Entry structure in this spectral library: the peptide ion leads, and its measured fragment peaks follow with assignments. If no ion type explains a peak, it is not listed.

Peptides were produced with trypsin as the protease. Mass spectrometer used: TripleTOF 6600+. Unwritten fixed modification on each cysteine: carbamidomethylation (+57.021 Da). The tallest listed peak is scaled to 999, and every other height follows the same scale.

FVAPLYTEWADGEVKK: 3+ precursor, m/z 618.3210
120.081 680 imm. F
129.102 378 y(1)-H2O
130.087 189 y(1)-NH3
136.078 189 imm. Y
147.115 170 y(1)
159.092 95 imm. W
211.145 95 internal PL
219.149 999 a(2)
247.145 538 b(2)
275.208 161 y(2)
282.181 113 internal APL
290.186 171 a(3)
318.182 274 b(3)
560.342 252 y(5)
675.370 265 y(6)
719.861 142 y(12)(2+)
746.406 132 y(7)
794.901 132 y(14)-H2O(2+)
932.482 270 y(8)
1061.537 216 y(9)
1162.588 228 y(10)
1325.645 305 y(11)
1438.728 170 y(12)
1535.791 977 y(13)
1606.816 958 y(14)
Assignment confidence: near certain, 99%

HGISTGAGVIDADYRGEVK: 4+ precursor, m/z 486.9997
129.100 177 y(1)-H2O
130.085 88 y(1)-NH3
147.112 88 y(1)
157.096 88 internal GV
186.087 58 internal GAG
268.133 58 b(6)-H2O(2+)
308.172 205 b(3)
377.188 88 b(4)-H2O
526.757 523 y(9)(2+)
535.270 146 b(6)-H2O
553.272 263 b(6)
624.306 233 b(7)
681.330 494 b(8)
725.382 58 y(14)(2+)
751.416 88 y(6)
752.405 63 a(9)
780.395 208 b(9)
937.486 240 y(8)
1052.484 88 y(9)
1148.581 58 y(10)-NH3
1165.586 999 y(10)
1176.566 58 b(13)-H2O
1321.670 436 y(12)
Assignment confidence: near certain, 99%

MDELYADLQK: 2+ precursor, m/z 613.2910
104.054 185 imm. M
136.075 74 imm. Y
147.114 185 y(1)
235.107 74 internal YA
243.133 111 internal EL
247.074 407 b(2)
275.173 148 y(2)
358.157 222 internal DEL
376.117 480 b(3)
471.191 111 b(4)-H2O
489.197 259 b(4)
503.274 74 y(4)
574.320 412 y(5)
737.379 999 y(6)
850.457 371 y(7)
979.508 408 y(8)
1094.541 556 y(9)
Assignment confidence: near certain, 99%

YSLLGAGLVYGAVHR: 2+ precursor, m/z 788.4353
136.074 128 imm. Y
341.217 87 internal AGLV
346.173 130 b(3)-H2O
364.194 128 b(3)
477.276 130 b(4)
539.314 130 y(5)
550.312 87 y(11)(2+)
663.382 130 y(13)(2+)
702.372 301 y(6)
801.430 215 y(7)
1042.569 173 y(10)
1099.591 475 y(11)
1212.680 306 y(12)
1575.875 999 precursor
Assignment confidence: near certain, 99%

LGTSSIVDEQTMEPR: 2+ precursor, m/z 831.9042
171.111 91 b(2)
258.108 136 internal EQ
272.163 91 b(3)
401.213 317 y(3)
428.212 272 b(5)-H2O
446.229 91 b(5)
532.252 91 y(4)
541.292 91 b(6)-H2O
559.309 226 b(6)
633.308 91 y(5)
761.360 181 y(6)
773.398 91 b(8)
775.355 136 y(14)(2+)
822.899 226 precursor-H2O(2+)
890.408 317 y(7)
902.438 91 b(9)
1005.420 725 y(8)
1013.497 91 b(10)-NH3
1104.496 999 y(9)
1131.538 91 b(11)
1217.588 93 y(10)
1262.609 91 b(12)
1304.632 317 y(11)
1373.610 91 b(13)-H2O
1475.647 40 y(13)-NH3
1662.802 498 precursor
Assignment confidence: near certain, 99%